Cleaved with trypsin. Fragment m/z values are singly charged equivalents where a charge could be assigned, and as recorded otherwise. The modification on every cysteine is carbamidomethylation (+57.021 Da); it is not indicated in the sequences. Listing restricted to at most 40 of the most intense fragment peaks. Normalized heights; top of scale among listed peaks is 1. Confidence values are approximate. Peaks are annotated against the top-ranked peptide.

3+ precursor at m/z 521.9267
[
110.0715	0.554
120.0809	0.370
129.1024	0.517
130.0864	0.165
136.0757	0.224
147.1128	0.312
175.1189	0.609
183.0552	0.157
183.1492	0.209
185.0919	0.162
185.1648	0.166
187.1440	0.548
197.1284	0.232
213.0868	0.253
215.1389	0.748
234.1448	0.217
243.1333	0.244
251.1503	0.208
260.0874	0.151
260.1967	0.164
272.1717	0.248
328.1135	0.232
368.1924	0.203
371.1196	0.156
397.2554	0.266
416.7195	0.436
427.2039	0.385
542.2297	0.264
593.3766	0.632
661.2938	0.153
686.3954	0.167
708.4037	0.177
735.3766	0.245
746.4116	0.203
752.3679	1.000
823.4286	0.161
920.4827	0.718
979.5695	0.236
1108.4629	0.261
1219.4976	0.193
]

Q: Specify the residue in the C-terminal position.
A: Lysine, K.

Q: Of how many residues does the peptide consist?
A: 15 residues long.

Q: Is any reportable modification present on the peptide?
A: No modification to report.

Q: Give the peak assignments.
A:
  110.07 immonium H
  129.10 y1-H2O
  130.09 y1-NH3
  147.11 y1
  215.14 a2
  243.13 b2
  260.09 GSD internal
  260.20 y2
  328.11 PDD internal
  397.26 y3
  593.38 y5
  661.29 PDDPVH internal
  708.40 y6
  823.43 y7
  920.48 y8

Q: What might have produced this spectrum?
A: LEGSDAAPDDPVHLK, probability 99%

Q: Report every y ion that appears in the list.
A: y1, y2, y3, y5, y6, y7 and y8.

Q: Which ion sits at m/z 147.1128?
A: Peak at m/z 147.1128, assigned y1: the last residue (K), charge 1+.

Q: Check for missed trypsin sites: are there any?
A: It has none.